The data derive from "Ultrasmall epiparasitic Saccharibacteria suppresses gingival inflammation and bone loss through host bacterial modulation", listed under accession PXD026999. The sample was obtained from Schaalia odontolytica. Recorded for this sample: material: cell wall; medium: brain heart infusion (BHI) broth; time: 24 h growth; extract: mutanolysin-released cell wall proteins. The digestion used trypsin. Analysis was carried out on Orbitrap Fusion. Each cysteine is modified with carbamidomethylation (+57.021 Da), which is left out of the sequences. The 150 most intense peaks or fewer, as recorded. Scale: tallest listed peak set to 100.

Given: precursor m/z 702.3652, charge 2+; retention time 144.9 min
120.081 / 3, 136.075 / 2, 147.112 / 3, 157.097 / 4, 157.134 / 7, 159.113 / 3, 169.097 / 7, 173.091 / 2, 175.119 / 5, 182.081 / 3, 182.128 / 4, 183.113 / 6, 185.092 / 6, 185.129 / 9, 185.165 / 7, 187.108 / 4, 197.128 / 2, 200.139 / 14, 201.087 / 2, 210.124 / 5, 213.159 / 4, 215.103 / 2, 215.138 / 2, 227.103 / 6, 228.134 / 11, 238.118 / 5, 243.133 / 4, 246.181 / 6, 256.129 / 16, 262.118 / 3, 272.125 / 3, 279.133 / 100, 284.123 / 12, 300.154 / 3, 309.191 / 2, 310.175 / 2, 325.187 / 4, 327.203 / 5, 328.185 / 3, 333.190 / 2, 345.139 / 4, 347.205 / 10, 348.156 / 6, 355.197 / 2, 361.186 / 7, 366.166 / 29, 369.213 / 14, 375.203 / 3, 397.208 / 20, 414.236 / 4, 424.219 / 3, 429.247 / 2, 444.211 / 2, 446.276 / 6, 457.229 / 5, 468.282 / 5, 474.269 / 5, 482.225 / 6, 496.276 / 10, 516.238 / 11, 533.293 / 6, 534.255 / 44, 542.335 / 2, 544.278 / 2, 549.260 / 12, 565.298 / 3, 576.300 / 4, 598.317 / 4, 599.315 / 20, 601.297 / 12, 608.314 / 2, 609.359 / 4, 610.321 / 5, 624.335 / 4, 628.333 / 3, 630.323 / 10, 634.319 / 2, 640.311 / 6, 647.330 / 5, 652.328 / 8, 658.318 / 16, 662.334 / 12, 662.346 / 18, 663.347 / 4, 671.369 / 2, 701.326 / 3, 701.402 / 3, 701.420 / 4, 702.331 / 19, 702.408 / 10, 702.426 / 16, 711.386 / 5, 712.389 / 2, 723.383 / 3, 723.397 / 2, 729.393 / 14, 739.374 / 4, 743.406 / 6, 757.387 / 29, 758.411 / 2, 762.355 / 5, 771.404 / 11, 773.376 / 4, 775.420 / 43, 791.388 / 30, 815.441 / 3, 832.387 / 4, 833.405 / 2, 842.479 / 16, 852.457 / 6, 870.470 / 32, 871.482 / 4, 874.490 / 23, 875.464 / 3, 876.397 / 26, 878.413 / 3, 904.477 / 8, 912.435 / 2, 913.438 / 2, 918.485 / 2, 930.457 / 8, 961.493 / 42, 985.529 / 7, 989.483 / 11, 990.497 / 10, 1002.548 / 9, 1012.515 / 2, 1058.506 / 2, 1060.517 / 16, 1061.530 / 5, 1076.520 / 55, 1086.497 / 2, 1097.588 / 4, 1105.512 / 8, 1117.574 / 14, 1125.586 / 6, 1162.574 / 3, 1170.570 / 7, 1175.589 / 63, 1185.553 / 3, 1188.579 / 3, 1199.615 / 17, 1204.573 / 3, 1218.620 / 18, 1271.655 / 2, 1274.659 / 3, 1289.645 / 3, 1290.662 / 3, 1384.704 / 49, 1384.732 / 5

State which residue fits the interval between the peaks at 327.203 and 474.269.
The gap comes to 147.066. The residue that fits is phenylalanine (F), residue mass 147.068.

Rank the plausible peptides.
VIGGFPEGIPASPY [99%]

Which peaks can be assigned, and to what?
182.081 -> y1 | 279.133 -> y2 | 366.166 -> y3 | 534.255 -> y5 | 833.405 -> y8 | 930.457 -> y9 | 213.159 -> b2 | 327.203 -> b4 | 474.269 -> b5 | 757.387 -> b8 | 870.470 -> b9 | 1125.586 -> b12 | 348.156 -> y3-H2O | 912.435 -> y9-H2O | 309.191 -> b4-H2O | 739.374 -> b8-H2O | 852.457 -> b9-H2O | 185.165 -> a2 | 446.276 -> a5 | 729.393 -> a8 | 842.479 -> a9 | 228.134 -> internal-IGG | 238.118 -> internal-PAS-H2O | 256.129 -> internal-PAS | 262.118 -> internal-GGF | 284.123 -> internal-PEG | 300.154 -> internal-EGI | 369.213 -> internal-IPAS | 375.203 -> internal-IGGF | 397.208 -> internal-PEGI | 565.298 -> internal-PEGIPA | 120.081 -> F immonium | 136.075 -> Y immonium | 913.438 -> y9-H2O iso1

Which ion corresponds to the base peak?
mz=279.133; ion=y2; description=the last 2 residues (PY), charge 1+

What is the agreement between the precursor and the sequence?
theoretical_mz=702.3639; error=+1.8 ppm.

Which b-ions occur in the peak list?
b2, b4, b5, b8, b9 and b12.